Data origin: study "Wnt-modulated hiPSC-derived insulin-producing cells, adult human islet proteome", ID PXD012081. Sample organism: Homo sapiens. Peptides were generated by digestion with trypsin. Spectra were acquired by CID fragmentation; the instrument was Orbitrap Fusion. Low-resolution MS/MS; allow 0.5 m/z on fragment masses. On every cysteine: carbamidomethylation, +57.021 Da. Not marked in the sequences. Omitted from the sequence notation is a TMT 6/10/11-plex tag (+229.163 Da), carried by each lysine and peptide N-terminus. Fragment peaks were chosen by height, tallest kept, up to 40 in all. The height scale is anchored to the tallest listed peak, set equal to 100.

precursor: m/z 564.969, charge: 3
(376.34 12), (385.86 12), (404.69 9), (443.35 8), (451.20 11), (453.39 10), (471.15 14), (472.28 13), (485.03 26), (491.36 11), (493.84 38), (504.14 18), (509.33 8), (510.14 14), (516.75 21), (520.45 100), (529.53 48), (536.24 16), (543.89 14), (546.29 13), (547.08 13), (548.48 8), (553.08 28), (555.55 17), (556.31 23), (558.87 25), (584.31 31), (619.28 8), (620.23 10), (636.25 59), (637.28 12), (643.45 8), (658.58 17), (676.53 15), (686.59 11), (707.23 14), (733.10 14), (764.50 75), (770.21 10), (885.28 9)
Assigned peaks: 404.69: y7(2+), 451.20: y3, 471.15: b2, 493.84: b6(2+), 520.45: b7-H2O(2+), 529.53: b7(2+), 555.55: y9(2+), 556.31: a3, 584.31: b3, 619.28: y5-NH3, 636.25: y5, 637.28: y5+i, 686.59: b10(2+), 707.23: y6, 764.50: b11(2+), 770.21: b4, 885.28: b5
Suggested sequence: LQIWDTAGQERF, probability 0.75; else IQLWDTAGQERF, probability 0.10; else LQLWDTAGQERF, probability 0.10
Observed mass: 1691.885 Da